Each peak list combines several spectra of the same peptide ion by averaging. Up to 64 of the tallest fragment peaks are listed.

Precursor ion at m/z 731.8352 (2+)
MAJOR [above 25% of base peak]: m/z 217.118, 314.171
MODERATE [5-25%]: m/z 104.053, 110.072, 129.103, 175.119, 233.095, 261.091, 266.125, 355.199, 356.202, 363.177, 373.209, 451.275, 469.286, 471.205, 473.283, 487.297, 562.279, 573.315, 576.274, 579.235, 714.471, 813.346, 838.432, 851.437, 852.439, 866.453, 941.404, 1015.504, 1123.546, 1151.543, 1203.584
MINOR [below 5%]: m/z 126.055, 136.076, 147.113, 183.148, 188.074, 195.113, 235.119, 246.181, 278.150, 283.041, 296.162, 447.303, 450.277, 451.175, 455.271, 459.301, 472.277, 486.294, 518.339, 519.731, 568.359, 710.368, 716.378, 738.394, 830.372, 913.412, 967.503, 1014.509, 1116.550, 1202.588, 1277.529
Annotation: 175.119 (y1 +R), 473.283 (y4 +QGI), 851.437 (y7 +NTY), 1014.509 (y8 +Y), 1202.588 (y10 +ST), 261.091 (b2 +ME), 455.271 (y4-H2O), 233.095 (a2), 104.053 (imm(M)), 136.076 (imm(Y))
Peptide matches: {"MESTYNTYQGIR": 0.90}
PTMs: none
Elemental formula: C62H95N17O22S
Theoretical neutral mass: 1461.6558 Da
Matched intensity: 11%
Bond coverage: 5 of 11
Stretches of unproven order: M1-E2, S3-T4, N6-Y8, Q9-I11

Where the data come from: The analysed material came from Escherichia coli. The spectra were recorded with HCD fragmentation.